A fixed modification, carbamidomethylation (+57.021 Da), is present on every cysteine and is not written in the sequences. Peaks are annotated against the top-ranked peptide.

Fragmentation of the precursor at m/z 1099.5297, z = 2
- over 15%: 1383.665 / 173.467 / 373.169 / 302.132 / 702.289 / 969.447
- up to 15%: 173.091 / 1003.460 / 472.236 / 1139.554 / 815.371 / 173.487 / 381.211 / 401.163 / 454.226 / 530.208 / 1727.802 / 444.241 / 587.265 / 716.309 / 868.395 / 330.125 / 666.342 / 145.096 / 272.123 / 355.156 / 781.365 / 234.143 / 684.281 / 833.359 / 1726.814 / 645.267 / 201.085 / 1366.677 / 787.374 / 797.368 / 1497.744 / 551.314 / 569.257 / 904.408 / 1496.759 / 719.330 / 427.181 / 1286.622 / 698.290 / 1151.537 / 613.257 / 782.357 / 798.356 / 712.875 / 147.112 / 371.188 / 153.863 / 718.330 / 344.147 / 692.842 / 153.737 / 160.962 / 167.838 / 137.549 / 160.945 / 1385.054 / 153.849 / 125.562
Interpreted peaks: 145.096 a(2), 147.112 y(1), 173.091 b(2), 201.085 internal AE, 234.143 y(2), 272.123 internal AEA, 302.132 b(3), 330.125 internal VDD, 355.156 b(4)-H2O, 371.188 internal AEAV, 373.169 b(4), 381.211 y(3), 401.163 internal AVDD, 444.241 a(5), 454.226 b(5)-H2O, 472.236 b(5), 551.314 y(5), 569.257 b(6)-H2O, 587.265 b(6), 666.342 y(6), 684.281 b(7)-H2O, 702.289 b(7), 781.365 y(7), 787.374 a(8), 797.368 b(8)-H2O, 815.371 b(8), 868.395 y(8), 969.447 y(9), 1139.554 y(11), 1286.622 y(12), 1383.665 y(13), 1496.759 y(14), 1726.814 y(16)
Putative peptide: TAEAVDDIPFGITSDDAVFSK
Conf.: high
Not ruled out: none
Modified residues: none
Molecular formula: C97H148N22O36
Matched intensity: 67%
Cleavages seen: 17 of 20
Source protein: protein disulfide-isomerase (ROHU_002635, A0A498M105)
Residues: 173-193
Species: Labeo rohita
Neutral mass: 2197.045 Da
Stretches of unproven order: T1-A2, G11-I12, A17-V18

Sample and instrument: Taxon: Labeo rohita. Sample conditions: material: intestine tissue; treatment: vehicle (PBS injection); time: 48 hours post infection. Proteolysis: trypsin. Spectra from Orbitrap Fusion, fragmentation method HCD.